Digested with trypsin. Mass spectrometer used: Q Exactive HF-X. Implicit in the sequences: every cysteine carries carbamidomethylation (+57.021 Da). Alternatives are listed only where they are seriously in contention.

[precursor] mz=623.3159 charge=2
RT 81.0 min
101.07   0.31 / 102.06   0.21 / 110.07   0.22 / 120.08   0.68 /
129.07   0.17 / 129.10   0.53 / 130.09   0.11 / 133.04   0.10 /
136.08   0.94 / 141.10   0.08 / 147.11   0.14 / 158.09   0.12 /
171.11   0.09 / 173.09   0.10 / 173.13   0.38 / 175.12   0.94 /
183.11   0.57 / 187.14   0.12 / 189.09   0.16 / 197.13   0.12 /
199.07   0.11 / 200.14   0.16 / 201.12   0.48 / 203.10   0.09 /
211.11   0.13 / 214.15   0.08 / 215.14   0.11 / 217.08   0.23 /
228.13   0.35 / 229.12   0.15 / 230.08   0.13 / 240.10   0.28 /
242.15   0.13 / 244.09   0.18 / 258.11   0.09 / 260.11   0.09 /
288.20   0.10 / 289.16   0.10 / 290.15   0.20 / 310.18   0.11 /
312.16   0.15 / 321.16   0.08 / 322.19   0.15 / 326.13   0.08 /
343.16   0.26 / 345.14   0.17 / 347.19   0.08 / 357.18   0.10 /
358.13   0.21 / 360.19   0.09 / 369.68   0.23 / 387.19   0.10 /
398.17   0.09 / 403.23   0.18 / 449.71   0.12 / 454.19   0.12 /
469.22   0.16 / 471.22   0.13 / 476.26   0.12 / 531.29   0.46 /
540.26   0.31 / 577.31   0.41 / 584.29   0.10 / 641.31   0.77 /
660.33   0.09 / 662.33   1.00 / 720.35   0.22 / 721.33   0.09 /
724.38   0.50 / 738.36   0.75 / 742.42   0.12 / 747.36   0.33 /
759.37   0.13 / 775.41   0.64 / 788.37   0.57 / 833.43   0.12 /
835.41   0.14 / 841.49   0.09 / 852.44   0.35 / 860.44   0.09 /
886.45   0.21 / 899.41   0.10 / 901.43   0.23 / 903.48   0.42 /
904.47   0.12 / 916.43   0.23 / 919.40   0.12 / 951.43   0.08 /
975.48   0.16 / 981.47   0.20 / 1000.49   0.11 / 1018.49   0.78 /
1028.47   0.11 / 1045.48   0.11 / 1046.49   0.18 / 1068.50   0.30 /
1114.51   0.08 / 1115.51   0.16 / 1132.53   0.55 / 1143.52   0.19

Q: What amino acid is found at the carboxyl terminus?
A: It is arginine (R).

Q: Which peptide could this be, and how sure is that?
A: {"INDQLMQLDR": 0.99}

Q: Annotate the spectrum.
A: {"y5": 662.33, "y1": 175.12, "y8": 1018.49, "y6": 775.41, "y9": 1132.53, "y4": 531.29, "y7": 903.48, "b2": 228.13, "Q immonium": 101.07, "b3": 343.16, "int. NDQ": 358.13, "y7-17": 886.45, "y2": 290.15, "y3": 403.23, "y9-17": 1115.51, "a2": 200.14, "b2-17": 211.11, "b4": 471.22, "y1-17": 158.09, "b4-17": 454.19, "y8-18": 1000.49, "int. DQL": 357.18, "b5": 584.29, "b3-17": 326.13}
Probable second peptide in the scan: LSADISELENR [z=2] - b2 201.12, y2 289.16, b4 387.19, y5 660.33, y6 747.36, y7 860.44, y8 975.48